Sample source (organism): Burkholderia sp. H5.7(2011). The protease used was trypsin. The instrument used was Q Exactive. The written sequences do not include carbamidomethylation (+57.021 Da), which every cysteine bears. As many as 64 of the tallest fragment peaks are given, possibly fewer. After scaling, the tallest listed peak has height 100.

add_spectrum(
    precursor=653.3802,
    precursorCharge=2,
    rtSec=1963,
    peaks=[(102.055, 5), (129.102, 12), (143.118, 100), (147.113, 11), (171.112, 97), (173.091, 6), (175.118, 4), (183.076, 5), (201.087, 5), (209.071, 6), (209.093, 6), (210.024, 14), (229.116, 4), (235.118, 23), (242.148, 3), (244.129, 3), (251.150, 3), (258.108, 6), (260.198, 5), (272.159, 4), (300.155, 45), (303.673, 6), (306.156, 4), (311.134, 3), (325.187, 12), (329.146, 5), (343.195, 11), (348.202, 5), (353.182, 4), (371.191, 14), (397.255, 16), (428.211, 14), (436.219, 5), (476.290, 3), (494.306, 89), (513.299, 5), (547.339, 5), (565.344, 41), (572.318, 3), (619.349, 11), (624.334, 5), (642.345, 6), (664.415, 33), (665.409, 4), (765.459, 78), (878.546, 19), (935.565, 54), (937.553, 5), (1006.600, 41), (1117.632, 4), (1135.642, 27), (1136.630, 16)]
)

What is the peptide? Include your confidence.
AVEAGLTVAPHIK
Estimated confidence: secure, 99%
Lower-ranked matches: nothing close

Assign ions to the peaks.
E immonium: 102.06
y1-H2O+: 129.10
a2+: 143.12
y1+: 147.11
b2+: 171.11
internal EA-CO: 173.09
internal EA-H2O: 183.08
internal EA: 201.09
internal VE: 229.12
internal PH: 235.12
internal AGL: 242.15
internal HI: 251.15
internal EAG: 258.11
y2+: 260.20
a3+: 272.16
b3+: 300.16
internal APH: 306.16
a4+: 343.20
internal PHI: 348.20
b4-H2O+: 353.18
b4+: 371.19
y3+: 397.26
b5+: 428.21
y4+: 494.31
y5+: 565.34
b7-H2O+: 624.33
b7+: 642.35
y6+: 664.42
y7+: 765.46
y8+: 878.55
y9+: 935.57
y10+: 1006.60
y11-H2O+: 1117.63
y11+: 1135.64